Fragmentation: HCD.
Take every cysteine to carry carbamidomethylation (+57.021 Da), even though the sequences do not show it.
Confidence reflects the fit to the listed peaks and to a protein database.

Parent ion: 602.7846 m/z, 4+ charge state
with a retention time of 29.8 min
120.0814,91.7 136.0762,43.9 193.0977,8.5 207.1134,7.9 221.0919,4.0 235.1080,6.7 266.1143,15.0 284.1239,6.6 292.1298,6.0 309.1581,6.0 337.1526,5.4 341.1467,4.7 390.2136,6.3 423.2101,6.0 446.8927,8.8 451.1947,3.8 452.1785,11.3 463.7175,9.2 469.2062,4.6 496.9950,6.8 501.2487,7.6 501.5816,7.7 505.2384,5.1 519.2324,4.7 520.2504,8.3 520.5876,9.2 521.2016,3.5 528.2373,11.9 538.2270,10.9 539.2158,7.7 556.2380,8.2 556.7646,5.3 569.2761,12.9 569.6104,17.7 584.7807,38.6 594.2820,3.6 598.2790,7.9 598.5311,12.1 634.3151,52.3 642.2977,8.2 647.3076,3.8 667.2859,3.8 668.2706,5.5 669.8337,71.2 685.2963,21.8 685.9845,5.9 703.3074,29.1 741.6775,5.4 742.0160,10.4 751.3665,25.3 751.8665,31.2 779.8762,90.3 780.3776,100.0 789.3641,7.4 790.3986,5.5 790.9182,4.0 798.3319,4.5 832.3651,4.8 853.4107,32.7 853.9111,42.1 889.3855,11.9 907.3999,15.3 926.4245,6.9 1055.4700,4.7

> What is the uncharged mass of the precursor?
With 1.00728 as the proton mass, (m/z − 1.00728) × 4 = 2407.109 Da.

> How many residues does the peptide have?
Peptide length = 21 residues.

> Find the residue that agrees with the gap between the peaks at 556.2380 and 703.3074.
A difference of 147.0694 is observed; it matches phenylalanine (F), residue mass 147.0684.

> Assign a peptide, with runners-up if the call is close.
QGPADSFFGYAVLEHFHDNTR, probability 99%

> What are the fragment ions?
- 120.0814: immonium F
- 136.0762: immonium Y
- 193.0977: int(GY-28)
- 207.1134: int(SF-28)
- 221.0919: int(GY)
- 235.1080: int(SF)
- 266.1143: b(3)-17
- 284.1239: int(PAD)
- 292.1298: int(GYA)
- 337.1526: b(4)-17
- 341.1467: int(GPAD)
- 390.2136: y(3)
- 423.2101: y(10)^3
- 446.8927: y(11)^3
- 451.1947: b(5)-18
- 452.1785: b(5)-17
- 463.7175: y(7)^2
- 469.2062: b(5)
- 501.2487: y(12)^3
- 501.5816: y(12)^3 iso1
- 505.2384: y(4)
- 519.2324: y(8)-18^2
- 520.2504: y(13)^3
- 520.5876: y(13)^3 iso1
- 528.2373: y(8)^2
- 538.2270: b(6)-18
- 539.2158: b(6)-17
- 556.2380: b(6)
- 569.2761: y(14)^3
- 569.6104: y(14)^3 iso1
- 584.7807: y(9)^2
- 598.2790: parent-18^4
- 598.5311: parent-17^4
- 634.3151: y(10)^2
- 642.2977: y(5)
- 647.3076: y(16)^3
- 669.8337: y(11)^2
- 685.2963: b(7)-18
- 703.3074: b(7)
- 741.6775: y(19)^3
- 742.0160: y(19)^3 iso1
- 751.3665: y(12)^2
- 751.8665: y(12)^2 iso1
- 779.8762: y(13)^2
- 780.3776: y(13)^2 iso1
- 789.3641: y(6)
- 832.3651: b(8)-18
- 853.4107: y(14)^2
- 853.9111: y(14)^2 iso1
- 889.3855: b(9)-18
- 907.3999: b(9)
- 926.4245: y(7)
- 1055.4700: y(8)

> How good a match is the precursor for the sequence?
Taking 602.7818 as the calculated m/z, the error equals +4.6 ppm.